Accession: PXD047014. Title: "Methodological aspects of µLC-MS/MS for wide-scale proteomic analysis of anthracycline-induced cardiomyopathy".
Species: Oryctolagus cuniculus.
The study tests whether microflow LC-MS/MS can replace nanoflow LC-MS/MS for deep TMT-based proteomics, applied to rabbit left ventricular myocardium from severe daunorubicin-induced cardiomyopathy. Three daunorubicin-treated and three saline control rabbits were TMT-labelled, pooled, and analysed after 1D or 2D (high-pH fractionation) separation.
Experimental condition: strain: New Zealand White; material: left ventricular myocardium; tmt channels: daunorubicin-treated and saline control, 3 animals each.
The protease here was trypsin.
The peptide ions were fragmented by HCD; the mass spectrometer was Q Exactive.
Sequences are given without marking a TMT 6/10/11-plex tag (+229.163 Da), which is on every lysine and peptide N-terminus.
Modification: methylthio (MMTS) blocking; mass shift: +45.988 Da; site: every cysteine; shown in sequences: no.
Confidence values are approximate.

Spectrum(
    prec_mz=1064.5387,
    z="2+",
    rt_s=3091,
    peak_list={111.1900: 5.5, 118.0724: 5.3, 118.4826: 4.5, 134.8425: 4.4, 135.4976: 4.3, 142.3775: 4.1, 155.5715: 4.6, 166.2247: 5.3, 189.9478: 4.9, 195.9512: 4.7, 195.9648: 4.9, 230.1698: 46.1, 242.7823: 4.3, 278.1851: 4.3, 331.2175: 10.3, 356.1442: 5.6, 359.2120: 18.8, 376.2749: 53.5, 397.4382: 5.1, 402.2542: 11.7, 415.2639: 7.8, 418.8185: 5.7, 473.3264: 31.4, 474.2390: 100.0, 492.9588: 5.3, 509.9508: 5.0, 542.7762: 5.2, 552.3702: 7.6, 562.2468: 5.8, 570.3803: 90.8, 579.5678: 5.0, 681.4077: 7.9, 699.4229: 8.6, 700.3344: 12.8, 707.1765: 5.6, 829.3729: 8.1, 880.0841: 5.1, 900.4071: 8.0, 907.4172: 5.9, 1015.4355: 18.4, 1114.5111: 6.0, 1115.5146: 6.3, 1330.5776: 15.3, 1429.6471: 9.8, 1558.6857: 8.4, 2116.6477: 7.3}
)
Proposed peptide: EDPEEADVSEVEPPK
Confidence: almost certain
Modifications: only the fixed ones
Precursor error: +0.2 ppm
Source protein: Nestin (NES, G1SFG7)
Position in protein: 1020-1034
Taxon: Oryctolagus cuniculus
Precursor neutral mass: 2127.063 Da
Residues the ladder does not order: P3-E4, S9-E10
Fragment assignments: 376.2749 -> y1, 473.3264 -> y2, 570.3803 -> y3, 699.4229 -> y4, 359.2120 -> b1, 474.2390 -> b2, 700.3344 -> b4, 829.3729 -> b5, 900.4071 -> b6, 1015.4355 -> b7, 1114.5111 -> b8, 1330.5776 -> b10, 1429.6471 -> b11, 1558.6857 -> b12, 552.3702 -> y3-H2O, 681.4077 -> y4-H2O, 331.2175 -> a1, 356.1442 -> internal PEE, 230.1698 -> whole tag, 1115.5146 -> b8 isotope